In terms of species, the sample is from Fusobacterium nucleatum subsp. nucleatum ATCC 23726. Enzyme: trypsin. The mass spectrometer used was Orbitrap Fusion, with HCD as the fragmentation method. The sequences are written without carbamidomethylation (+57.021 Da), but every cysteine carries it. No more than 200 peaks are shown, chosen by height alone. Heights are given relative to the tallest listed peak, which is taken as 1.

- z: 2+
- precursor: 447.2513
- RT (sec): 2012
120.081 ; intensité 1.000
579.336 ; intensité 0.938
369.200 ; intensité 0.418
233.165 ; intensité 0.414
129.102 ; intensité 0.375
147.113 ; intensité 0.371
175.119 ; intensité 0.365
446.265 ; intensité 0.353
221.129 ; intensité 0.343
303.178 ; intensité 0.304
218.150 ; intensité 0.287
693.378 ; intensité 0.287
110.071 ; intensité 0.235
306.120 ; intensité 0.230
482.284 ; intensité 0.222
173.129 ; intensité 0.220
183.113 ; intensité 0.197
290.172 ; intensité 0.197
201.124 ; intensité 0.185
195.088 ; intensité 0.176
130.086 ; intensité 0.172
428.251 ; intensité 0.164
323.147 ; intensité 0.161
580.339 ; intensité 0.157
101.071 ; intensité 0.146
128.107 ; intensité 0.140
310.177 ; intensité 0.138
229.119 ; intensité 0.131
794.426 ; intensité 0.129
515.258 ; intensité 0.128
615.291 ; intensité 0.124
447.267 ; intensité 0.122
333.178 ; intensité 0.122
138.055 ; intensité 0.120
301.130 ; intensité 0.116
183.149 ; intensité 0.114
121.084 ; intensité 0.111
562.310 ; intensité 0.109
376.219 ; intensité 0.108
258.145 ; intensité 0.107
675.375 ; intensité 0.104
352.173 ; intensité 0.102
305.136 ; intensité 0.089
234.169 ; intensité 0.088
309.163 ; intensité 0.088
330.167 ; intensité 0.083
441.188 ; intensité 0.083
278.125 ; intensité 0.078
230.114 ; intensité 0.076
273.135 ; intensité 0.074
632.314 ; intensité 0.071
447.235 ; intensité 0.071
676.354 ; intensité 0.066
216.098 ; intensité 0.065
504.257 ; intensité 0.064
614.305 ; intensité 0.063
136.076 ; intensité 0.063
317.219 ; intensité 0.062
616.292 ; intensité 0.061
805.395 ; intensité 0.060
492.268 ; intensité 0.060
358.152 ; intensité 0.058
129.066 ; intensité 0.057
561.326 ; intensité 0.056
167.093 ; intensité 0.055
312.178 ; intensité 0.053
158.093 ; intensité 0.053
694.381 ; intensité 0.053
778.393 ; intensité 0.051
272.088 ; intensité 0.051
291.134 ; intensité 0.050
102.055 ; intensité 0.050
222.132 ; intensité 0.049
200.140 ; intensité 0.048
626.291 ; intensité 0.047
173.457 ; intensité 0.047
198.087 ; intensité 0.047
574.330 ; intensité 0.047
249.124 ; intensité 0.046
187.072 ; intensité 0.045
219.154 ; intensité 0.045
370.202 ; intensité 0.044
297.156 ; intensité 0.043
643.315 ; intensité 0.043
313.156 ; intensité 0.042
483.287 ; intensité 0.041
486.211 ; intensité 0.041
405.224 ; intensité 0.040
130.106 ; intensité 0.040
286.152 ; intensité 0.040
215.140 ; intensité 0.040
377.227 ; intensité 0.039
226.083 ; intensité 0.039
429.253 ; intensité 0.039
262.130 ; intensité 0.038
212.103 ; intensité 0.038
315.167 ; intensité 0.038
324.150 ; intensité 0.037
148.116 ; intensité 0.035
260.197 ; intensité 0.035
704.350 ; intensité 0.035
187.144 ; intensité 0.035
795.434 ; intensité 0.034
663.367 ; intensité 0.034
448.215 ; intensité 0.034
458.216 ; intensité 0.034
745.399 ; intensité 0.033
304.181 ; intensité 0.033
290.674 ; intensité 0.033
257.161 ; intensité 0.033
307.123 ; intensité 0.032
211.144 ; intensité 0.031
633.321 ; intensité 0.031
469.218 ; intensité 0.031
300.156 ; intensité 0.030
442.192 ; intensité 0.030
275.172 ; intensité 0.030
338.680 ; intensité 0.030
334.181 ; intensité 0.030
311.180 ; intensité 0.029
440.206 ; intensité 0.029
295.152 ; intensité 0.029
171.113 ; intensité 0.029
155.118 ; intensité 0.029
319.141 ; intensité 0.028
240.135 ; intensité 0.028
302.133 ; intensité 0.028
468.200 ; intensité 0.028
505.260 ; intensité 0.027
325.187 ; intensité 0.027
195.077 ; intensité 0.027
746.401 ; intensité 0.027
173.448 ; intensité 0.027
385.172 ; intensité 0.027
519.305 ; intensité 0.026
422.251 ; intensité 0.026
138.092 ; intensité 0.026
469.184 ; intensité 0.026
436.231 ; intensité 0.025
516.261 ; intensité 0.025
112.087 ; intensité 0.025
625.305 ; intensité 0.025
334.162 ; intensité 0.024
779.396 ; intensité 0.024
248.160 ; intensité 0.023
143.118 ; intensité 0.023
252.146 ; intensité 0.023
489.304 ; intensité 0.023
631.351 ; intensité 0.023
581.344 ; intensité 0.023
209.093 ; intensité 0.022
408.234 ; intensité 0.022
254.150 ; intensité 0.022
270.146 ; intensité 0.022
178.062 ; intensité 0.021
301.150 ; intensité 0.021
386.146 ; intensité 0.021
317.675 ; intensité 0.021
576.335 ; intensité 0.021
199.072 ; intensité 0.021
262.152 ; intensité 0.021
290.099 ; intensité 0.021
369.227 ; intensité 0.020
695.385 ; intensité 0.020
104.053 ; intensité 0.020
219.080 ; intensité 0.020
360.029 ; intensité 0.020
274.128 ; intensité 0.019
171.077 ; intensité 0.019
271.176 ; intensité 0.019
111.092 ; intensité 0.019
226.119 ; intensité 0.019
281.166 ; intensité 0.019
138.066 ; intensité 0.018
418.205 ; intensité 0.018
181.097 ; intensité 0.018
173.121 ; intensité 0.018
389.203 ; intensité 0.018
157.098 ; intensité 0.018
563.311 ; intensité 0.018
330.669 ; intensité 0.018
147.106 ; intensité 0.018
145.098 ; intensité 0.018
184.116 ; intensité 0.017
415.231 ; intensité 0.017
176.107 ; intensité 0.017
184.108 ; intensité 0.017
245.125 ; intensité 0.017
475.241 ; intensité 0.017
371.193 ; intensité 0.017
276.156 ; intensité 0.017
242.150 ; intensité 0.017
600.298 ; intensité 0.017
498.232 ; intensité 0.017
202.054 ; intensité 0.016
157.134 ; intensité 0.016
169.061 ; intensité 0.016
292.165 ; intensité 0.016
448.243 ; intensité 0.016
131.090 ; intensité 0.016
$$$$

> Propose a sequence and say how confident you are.
VTNPIGHR [99%]

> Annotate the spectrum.
110.07 (imm. H); 112.09 (imm. R-NH3); 158.09 (y1-NH3); 173.13 (a2); 175.12 (y1); 183.11 (b2-H2O); 184.12 (b2-H2O isotope); 201.12 (b2); 290.17 (y5++); 290.67 (y5++ isotope); 295.15 (y2-NH3); 297.16 (b3-H2O); 312.18 (y2); 315.17 (b3); 325.19 (internal NPI); 338.68 (y6-NH3++); 352.17 (y3-NH3); 369.20 (y3); 370.20 (y3 isotope); 389.20 (y7-NH3++); 405.22 (internal PIGH); 482.28 (y4); 483.29 (y4 isotope); 562.31 (y5-NH3); 563.31 (y5-NH3 isotope); 579.34 (y5); 580.34 (y5 isotope); 581.34 (y5 2nd isotope); 676.35 (y6-NH3); 693.38 (y6); 694.38 (y6 isotope); 695.39 (y6 2nd isotope); 794.43 (y7); 795.43 (y7 isotope)

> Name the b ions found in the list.
b2 and b3.

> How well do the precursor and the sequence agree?
Compared with the calculated m/z (447.2512), the error amounts to +0.2 ppm.

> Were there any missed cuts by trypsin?
There are none.

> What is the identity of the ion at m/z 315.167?
Assignment for m/z 315.167: b3, i.e. the first 3 residues (VTN), charge 1+.